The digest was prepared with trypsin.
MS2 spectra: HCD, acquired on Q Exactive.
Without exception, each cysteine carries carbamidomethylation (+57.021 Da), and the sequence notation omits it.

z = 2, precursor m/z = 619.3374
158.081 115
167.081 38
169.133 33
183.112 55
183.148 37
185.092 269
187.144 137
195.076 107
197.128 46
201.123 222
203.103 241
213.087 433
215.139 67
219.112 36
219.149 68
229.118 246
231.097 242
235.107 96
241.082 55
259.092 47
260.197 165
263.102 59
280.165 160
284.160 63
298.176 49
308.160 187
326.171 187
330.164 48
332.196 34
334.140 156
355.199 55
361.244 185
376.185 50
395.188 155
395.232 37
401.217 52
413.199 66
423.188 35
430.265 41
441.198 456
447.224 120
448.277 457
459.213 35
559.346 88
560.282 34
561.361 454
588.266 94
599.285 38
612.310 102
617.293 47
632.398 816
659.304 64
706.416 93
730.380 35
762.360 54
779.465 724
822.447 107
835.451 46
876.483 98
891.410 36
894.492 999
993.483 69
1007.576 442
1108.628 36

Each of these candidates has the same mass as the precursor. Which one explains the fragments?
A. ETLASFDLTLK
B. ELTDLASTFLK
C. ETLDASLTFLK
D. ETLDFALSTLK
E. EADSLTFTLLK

D

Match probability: 99%
Annotation:
894.492	y8
632.398	y6
779.465	y7
448.277	y4
441.198	b4-H2O
561.361	y5
1007.576	y9
213.087	b2-H2O
229.118	int(LD)
231.097	b2
203.103	a2
201.123	int(LS)
326.171	b3-H2O
361.244	y3
260.197	y2
334.140	int(DFA)
187.144	int(TL-CO)
447.224	int(LDFA)
876.483	y8-H2O
235.107	int(DF-CO)
588.266	b5-H2O
215.139	int(TL)
659.304	b6-H2O
263.102	int(DF)
183.112	int(LS-H2O)
376.185	int(LDF)
330.164	int(TLD)
197.128	int(TL-H2O)
430.265	y4-H2O
1108.628	y10
219.112	int(FA)
459.213	b4
332.196	int(FAL)
Likely interfering peptide: KEEVFEEEEFGELLK (3+, m/z 618.97): y5 559.346, y6 706.416, y7 835.451, b7 891.410